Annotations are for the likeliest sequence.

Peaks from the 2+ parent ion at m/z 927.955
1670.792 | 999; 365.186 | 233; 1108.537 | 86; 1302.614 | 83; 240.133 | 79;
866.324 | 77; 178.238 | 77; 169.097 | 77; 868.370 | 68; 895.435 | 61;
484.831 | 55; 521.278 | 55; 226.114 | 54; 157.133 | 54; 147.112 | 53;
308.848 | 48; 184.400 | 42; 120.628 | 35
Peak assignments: {"147.112": "y1", "157.133": "a2", "169.097": "PA internal", "240.133": "PAA internal", "365.186": "y3", "521.278": "y5", "1108.537": "y11", "1302.614": "y13", "1670.792": "y17"}
Leading candidate: ALPAAEGHDVTNASGVSMK - 0.90
Mods: none | Elemental formula: C77H127N23O28S | Share of listed intensity explained: 77% | Backbone bonds with an ion: 6 of 18 | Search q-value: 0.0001 | Source protein: Centrosomin isoform X1 (LOC113501081, A0A7E5WBV2) | Location: 31-49 | Order not shown by the fragments: A1-L2, P3-E6, G7-H8, D9-S14, G15-V16, S17-M18

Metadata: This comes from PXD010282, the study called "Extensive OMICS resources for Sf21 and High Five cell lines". The study's record names Spodoptera frugiperda and Trichoplusia ni. Sample conditions: strain: High Five; material: cells; extract: tryptic peptides, high pH reversed-phase prefractionated; method: MaxQuant Andromeda peak list, HCD FTMS. Protease for the digest: trypsin. Peaks come from MaxQuant's processed lists, in which most multiply charged fragments are given as 1+.